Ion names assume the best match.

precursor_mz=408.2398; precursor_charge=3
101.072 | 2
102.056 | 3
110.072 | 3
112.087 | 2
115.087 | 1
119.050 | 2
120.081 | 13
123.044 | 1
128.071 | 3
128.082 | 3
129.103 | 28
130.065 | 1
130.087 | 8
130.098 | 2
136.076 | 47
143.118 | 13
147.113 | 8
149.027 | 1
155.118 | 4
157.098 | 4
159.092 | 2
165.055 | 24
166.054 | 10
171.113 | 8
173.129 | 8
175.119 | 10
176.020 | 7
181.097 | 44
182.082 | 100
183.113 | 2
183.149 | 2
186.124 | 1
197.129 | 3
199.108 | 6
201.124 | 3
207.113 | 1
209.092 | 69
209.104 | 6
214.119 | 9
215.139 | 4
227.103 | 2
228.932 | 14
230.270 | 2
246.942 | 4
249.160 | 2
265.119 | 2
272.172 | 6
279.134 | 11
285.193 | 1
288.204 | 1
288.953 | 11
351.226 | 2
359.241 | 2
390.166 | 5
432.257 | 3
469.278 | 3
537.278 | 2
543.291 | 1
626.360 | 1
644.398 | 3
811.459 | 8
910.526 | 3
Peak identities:
* 112.09 = imm. R-NH3
* 129.10 = a2
* 130.09 = y1-NH3
* 147.11 = y1
* 157.10 = b2
* 159.09 = imm. W
* 186.12 = a3
* 201.12 = y2-NH3
* 214.12 = b3
* 469.28 = y5
* 811.46 = y7
* 910.53 = y8
Top hit: VGGVVWRPGPAK
Confidence in the match: good
Could also be: nothing close
Chemical formula: C57H91N17O13
Theoretical neutral mass: 1221.6982 Da
Matched intensity: 14%
Cleavages seen: 6 of 11
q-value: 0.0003
Order not fixed by the main ion series: V1-G2, W6-R7, P8-A11

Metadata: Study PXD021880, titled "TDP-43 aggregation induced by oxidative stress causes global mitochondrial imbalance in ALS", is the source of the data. Material from Mus musculus was analysed. Protein cleavage by trypsin. Instrument = Q Exactive HF. Multiply charged fragments may be listed at their singly charged m/z, since the data were charge-deconvoluted.